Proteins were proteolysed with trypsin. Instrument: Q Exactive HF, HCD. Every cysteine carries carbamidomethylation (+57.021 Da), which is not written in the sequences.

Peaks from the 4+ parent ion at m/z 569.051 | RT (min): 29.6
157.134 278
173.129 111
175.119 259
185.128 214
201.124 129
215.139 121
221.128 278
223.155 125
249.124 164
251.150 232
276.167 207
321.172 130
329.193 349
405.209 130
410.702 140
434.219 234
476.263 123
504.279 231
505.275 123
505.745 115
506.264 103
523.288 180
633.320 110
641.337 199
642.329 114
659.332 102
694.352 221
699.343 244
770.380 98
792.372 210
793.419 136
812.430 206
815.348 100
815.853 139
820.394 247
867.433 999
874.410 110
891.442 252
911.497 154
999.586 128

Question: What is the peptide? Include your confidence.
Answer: LALHILHTFNM(+15.99)VPEHVETR 99%

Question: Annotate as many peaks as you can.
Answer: 175.119 is y1 | 276.167 is y2 | 405.209 is y3 | 504.279 is y4 | 641.337 is y5 | 321.172 is y5++ | 770.380 is y6 | 867.433 is y7 | 434.219 is y7++ | 659.332 is y16+++ | 185.128 is b2 | 157.134 is a2

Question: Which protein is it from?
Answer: C2 domain-containing protein (pdam_00006781, A0A3M6UWR1, Pocillopora damicornis), residues 1761 to 1779 (not unique: other genes encoding it, 1).